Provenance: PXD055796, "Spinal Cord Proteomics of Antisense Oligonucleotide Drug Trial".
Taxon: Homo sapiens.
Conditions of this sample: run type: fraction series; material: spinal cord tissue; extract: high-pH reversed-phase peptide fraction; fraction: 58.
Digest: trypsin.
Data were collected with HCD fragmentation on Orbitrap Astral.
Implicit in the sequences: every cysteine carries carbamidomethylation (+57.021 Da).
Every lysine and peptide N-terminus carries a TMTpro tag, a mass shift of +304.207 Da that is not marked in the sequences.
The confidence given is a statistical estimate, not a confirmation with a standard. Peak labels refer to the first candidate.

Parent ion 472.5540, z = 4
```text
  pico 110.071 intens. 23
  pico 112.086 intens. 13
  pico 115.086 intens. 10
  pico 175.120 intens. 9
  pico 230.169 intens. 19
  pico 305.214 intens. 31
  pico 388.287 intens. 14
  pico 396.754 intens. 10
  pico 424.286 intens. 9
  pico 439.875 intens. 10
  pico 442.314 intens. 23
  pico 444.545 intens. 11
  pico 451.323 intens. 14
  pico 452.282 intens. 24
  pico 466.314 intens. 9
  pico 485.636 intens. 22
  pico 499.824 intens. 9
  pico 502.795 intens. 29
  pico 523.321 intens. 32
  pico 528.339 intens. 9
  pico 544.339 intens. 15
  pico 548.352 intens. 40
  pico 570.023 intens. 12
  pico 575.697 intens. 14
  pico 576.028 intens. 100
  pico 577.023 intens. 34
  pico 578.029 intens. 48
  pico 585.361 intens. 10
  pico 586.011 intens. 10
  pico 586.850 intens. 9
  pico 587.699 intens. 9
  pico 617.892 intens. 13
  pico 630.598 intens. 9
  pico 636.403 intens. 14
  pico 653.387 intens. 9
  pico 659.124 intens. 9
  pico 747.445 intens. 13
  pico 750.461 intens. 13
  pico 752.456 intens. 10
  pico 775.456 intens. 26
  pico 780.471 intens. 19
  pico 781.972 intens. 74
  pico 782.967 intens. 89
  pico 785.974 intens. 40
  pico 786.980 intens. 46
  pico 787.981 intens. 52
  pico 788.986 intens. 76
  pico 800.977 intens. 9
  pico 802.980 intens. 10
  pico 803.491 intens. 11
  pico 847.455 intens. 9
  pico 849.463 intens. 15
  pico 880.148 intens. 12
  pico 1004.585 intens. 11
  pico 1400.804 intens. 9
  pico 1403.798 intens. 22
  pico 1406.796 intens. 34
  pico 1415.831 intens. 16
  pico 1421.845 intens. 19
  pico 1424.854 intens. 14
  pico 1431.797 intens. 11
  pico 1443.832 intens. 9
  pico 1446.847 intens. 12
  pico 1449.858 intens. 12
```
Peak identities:
112.086 → imm. R-NH3
305.214 → whole tag
396.754 → b(4)^2
424.286 → a(1)
442.314 → y(2)^2
451.323 → y(1)
452.282 → b(1)
499.824 → y(3)^2
502.795 → b(6)^2
523.321 → b(2)
548.352 → y(4)^2
617.892 → y(5)-NH3^2
636.403 → b(3)
1004.585 → b(6)
Call: FAIRPDKK
Reliability: 0.99
Formula: C69[13C]21H150N16[15N]6O20
Theoretical neutral mass: 1886.1923 Da
Precursor mass error: -2.9 ppm
Backbone bonds with an ion: 7 of 7
Protein match: NADH-cytochrome b5 reductase 3 (CYB5R3, P00387)
Position in protein: 157-164
Taxon: Homo sapiens
Stretches of unproven order: none